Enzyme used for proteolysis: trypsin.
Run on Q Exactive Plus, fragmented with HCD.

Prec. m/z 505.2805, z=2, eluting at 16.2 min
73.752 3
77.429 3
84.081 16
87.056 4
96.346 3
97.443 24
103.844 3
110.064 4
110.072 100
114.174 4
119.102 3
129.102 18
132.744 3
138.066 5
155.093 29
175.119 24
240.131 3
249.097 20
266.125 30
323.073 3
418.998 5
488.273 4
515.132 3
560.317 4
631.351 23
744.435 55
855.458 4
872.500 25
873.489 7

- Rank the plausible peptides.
  HQLAEQKR
Confidence: firm, 99%

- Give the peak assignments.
  imm K-NH3 at 84.081, imm H at 110.072, y1 at 175.119, b2-NH3 at 249.097, b2 at 266.125, y4 at 560.317, y5 at 631.351, y6 at 744.435, y7-NH3 at 855.458, y7 at 872.500

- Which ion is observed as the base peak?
  m/z 110.072: imm H, the immonium ion of histidine.